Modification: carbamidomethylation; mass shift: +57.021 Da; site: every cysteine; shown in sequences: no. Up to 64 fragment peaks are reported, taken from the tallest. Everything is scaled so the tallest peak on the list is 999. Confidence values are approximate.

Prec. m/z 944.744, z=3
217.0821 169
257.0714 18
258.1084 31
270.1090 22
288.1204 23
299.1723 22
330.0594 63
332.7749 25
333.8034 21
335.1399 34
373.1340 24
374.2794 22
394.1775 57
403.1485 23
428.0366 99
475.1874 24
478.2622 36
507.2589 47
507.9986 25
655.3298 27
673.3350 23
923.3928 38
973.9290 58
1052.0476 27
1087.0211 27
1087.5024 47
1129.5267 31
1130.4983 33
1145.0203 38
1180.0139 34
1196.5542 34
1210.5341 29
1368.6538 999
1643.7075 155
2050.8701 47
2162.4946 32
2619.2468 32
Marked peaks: 1368.6538 [y11]; 1643.7075 [y13 +CD]; 923.3928 [y15++ +SD]; 973.9290 [y16++ +T]; 1180.0139 [y20++]; 217.0821 [b2 +TD]; 288.1204 [b3 +A]; 403.1485 [b4 +D]; 270.1090 [b3-H2O]; 258.1084 [internal ADA]; 373.1340 [internal DADA]
Proposed peptides:
#1 TDADAADLITSDCDPYDREFITGDR: fairly confident, 90%
Modifications: only the fixed ones
Theoretical neutral mass: 2831.2192 Da
Observed mass: 2831.210 Da

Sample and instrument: Protein cleavage by trypsin.